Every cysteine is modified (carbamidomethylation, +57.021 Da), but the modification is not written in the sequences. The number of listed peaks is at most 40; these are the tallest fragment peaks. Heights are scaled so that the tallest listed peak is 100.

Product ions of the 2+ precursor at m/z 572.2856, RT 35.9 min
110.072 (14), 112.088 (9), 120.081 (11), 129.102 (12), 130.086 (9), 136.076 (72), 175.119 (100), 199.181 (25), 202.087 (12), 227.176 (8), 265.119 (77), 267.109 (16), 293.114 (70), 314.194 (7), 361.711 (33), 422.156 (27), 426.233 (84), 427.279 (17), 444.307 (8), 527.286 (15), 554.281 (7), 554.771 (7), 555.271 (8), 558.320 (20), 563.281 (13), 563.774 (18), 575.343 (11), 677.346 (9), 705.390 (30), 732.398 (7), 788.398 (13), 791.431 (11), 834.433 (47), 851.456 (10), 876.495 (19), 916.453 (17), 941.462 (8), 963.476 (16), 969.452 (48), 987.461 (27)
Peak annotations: [(112.088, "imm R-NH3"), (120.081, "imm F"), (136.076, "imm Y"), (175.119, "y1"), (265.119, "a2"), (293.114, "b2"), (314.194, "y2-NH3"), (361.711, "y5++"), (422.156, "b3"), (426.233, "y6++"), (427.279, "y3-NH3"), (444.307, "y3"), (558.320, "y4-NH3"), (563.281, "parent-H2O++"), (563.774, "parent-NH3++"), (575.343, "y4"), (705.390, "y5-NH3"), (834.433, "y6-NH3"), (851.456, "y6"), (941.462, "a7"), (963.476, "y7-NH3"), (969.452, "b7")]
Possible peptides:
#1 YEEFMLRR (0.99)
Formula: C51H78N14O14S | Bonds covered: 5 of 7 | Precursor neutral mass: 1142.557 Da | Order taken from the database: Y1-E2, L6-R7

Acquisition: The sample comes from Homo sapiens. The sample was digested using trypsin. Peptides were fragmented with HCD.